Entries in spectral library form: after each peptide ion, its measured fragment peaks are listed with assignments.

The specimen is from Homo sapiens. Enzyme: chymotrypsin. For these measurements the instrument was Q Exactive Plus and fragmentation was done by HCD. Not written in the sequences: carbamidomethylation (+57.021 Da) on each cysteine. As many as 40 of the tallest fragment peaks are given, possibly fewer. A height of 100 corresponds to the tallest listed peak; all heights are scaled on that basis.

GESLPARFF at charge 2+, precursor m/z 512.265
(102.055, 3) <Imm-E>
(110.071, 5)
(120.080, 8) <Imm-F>
(124.040, 2)
(129.102, 11)
(132.102, 3)
(133.064, 2)
(136.076, 3)
(141.066, 9)
(143.118, 2)
(155.117, 4)
(159.076, 16) <a2>
(159.090, 3)
(166.086, 3) <y1>
(169.097, 2) <internal PA>
(173.128, 11) <internal SL-CO>
(187.071, 27) <b2>
(187.144, 5)
(188.071, 2)
(201.123, 4) <internal SL>
(255.132, 3)
(256.092, 29) <b3-H2O>
(274.103, 24) <b3>
(302.149, 3)
(308.171, 5)
(319.175, 18) <y5^2+>
(324.153, 3)
(325.196, 4) <internal PAR>
(341.182, 8)
(369.176, 5) <b4-H2O>
(472.266, 3) <internal PARF>
(490.272, 2)
(540.290, 6) <y4>
(620.319, 4) <y5-NH3>
(637.344, 100) <y5>
(667.896, 2)
(750.423, 6) <y6>
(803.420, 2)
(837.461, 18) <y7>
(838.453, 6)
Probability: 99%

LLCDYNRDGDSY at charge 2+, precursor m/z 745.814
(102.055, 6)
(110.071, 6)
(120.081, 10)
(129.102, 31)
(133.043, 37) <Imm-C(cam)>
(136.075, 32) <Imm-Y>
(165.055, 7)
(178.053, 8)
(181.060, 8)
(182.081, 25) <y1>
(185.056, 8)
(199.180, 100) <a2>
(201.124, 7)
(210.025, 27)
(227.175, 29) <b2>
(229.119, 7)
(230.078, 8)
(251.103, 7) <y2-H2O>
(265.082, 7)
(269.113, 21) <y2>
(274.122, 8) <internal LC>
(276.065, 15) <internal CD>
(279.097, 8) <internal DY>
(348.119, 12)
(387.206, 7) <b3>
(401.077, 13)
(437.165, 12)
(632.727, 9) <y10^2+>
(826.325, 17) <y7>
(907.431, 7)
(989.394, 37) <y8>
(996.348, 23)
(1083.367, 10)
(1104.420, 41) <y9>
(1105.444, 17)
(1109.418, 7)
(1222.500, 15)
(1264.450, 77) <y10>
(1377.546, 7) <y11>
(1378.527, 7)
Probability: 99%